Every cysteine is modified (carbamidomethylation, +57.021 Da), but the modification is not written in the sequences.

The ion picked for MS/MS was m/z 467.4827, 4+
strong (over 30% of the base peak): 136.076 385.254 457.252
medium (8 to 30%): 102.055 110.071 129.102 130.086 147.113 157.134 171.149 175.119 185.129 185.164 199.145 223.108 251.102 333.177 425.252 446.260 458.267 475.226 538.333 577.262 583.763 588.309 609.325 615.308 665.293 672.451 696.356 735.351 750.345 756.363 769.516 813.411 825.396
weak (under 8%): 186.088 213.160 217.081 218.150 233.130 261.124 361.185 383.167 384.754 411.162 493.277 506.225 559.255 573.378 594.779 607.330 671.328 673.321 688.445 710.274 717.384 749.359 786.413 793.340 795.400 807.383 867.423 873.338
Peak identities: 175.119 -> y1 +R | 457.252 -> y4 +PAN | 756.363 -> y7 +PSD | 583.763 -> y11++ | 665.293 -> y12++ +Y | 425.252 -> b5 | 538.333 -> b6 +L | 411.162 -> internal SADH | 110.071 -> immonium H | 136.076 -> immonium Y
Assignment: GKAPALYSADHPSDPANR
Estimated confidence: about even, 45%
Next best: GKAPAIYSADHPSDPANR - about even, 45%
Leucine and isoleucine cannot be told apart here.
Another precursor seems to contribute: M[Oxidation]KETAESYLGEK (3+, m/z 467.89): 147.113 -> y1 | 333.177 -> y3 | 446.260 -> y4 | 506.225 -> b4 | 577.262 -> b5 | 609.325 -> y5 | 696.356 -> y6 | 793.340 -> b7 | 825.396 -> y7

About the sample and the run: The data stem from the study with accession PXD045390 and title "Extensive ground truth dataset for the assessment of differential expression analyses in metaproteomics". Enzyme used for proteolysis: trypsin. Tandem mass spectra were obtained on Orbitrap Exploris 480 by means of HCD fragmentation.